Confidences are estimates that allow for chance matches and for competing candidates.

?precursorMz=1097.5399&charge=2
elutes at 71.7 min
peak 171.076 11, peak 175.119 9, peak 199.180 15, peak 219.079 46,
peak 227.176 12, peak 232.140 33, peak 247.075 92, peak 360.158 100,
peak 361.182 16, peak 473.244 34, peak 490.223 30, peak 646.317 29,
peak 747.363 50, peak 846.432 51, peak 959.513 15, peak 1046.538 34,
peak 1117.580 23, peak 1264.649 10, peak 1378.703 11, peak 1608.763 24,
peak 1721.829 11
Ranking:
#1 DMILLDDNFASIVTGVEEGR - secure, 99%
Chemical formula: C94H152N24O34S; Calculated mass: 2193.0623 Da; Precursor error: +1.3 ppm; Explained intensity: 98%; Neutral mass: 2193.065 Da; Termini: one end was not made by the enzyme; Residues whose order the peaks leave open: D1-M2, G15-V16
Peak annotations:
y1 175.119
int. IL-CO 199.180
a2 219.079
int. IL 227.176
y2 232.140
b2 247.075
b3 360.158
y3 361.182
b4 473.244
y4 490.223
y6 646.317
y7 747.363
y8 846.432
y9 959.513
y10 1046.538
y11 1117.580
y12 1264.649
y13 1378.703
y15 1608.763
y16 1721.829

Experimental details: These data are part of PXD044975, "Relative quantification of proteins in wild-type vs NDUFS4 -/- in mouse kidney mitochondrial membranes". Species of origin: Mus musculus. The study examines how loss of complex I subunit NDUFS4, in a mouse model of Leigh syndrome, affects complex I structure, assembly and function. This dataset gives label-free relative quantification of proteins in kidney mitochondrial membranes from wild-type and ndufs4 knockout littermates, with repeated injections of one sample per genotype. The sample: material: kidney mitochondrial membranes; genotype: wild type; health: healthy; time: age 4-5 weeks. The digestion used trypsin. Tandem mass spectra were obtained on Q Exactive HF by means of HCD fragmentation.